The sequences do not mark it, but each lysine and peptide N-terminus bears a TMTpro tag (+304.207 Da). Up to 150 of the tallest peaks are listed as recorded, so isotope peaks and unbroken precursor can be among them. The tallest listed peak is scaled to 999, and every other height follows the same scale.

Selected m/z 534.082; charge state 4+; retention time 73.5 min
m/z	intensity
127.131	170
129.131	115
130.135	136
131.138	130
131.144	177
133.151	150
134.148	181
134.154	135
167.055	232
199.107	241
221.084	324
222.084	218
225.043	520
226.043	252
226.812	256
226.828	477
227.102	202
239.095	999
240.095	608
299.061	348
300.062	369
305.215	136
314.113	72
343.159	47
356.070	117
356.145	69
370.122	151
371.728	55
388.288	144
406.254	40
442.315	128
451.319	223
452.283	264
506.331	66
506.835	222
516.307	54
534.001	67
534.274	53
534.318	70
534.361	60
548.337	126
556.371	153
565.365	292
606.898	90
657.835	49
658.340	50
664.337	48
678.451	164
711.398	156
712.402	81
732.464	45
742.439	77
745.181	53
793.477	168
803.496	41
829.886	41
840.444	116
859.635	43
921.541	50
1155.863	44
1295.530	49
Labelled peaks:
y1 +K	451.319
y2²⁺ +K	442.315
y3²⁺ +E	506.835
y4²⁺ +V	556.371
y5²⁺ +T	606.898
b1 +F	452.283
b2 +L	565.365
b3 +L	678.451
b4 +D	793.477
b5 +Q	921.541
cleaved tag	305.215
tag reporter	127.131
tag reporter	129.131
tag reporter	130.135
tag reporter	131.138
tag reporter	131.144
tag reporter	133.151
tag reporter	134.148
tag reporter	134.154
Ranking:
* FLLDQTVEKK	high
Chemical formula: C80[13C]21H168N16[15N]6O26
Intensity explained: 30%
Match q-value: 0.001
From protein: PLD phosphodiesterase domain-containing protein (Bd3603, Q6MHE6)
Protein's organism: Bdellovibrio bacteriovorus
Observed mass: 2132.299 Da
Order not fixed by the main ion series: none

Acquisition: Sample organism: Bdellovibrio bacteriovorus HD100. The sample: strain: HD100 and K-12 MG1655; material: cell pellet; genotype: wild type; medium: Ca/HEPES buffer. The proteins underwent trypsin digestion. The instrument used was Orbitrap Fusion Lumos.